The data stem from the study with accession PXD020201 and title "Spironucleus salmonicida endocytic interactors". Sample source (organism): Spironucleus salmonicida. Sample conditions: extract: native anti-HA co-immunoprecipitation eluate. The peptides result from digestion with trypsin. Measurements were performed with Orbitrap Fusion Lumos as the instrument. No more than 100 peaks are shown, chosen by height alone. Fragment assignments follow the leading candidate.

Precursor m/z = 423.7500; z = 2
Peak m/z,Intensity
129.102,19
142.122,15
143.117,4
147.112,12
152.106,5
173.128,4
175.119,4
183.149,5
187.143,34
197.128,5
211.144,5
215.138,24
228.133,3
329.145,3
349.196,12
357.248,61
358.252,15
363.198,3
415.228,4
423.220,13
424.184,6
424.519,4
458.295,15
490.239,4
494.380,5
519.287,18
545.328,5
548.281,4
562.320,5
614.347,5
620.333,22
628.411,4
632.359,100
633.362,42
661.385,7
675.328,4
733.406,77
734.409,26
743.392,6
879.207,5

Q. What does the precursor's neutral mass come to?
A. (m/z − 1.00728) × 2 = 845.485 Da.

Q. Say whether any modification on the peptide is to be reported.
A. No, none.

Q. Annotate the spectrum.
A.
147.112  y1 +K
357.248  y3 +PL
458.295  y4 +T
545.328  y5 +S
632.359  y6 +S
733.406  y7 +T
215.138  b2 +LT
129.102  y1-H2O
614.347  y6-H2O
197.128  b2-H2O
187.143  a2
183.149  PL-CO internal
211.144  PL internal
358.252  y3 13C
633.362  y6 13C
734.409  y7 13C

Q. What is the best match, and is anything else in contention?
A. LTSSTPLK, 99%

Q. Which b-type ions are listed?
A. b2.

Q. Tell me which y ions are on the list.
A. y1, y3, y4, y5, y6 and y7.

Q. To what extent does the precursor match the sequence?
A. Computed m/z 423.7502, giving -0.5 ppm error.

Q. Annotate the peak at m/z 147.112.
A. Peak m/z 147.112 -> y1: the last residue (K), charge 1+.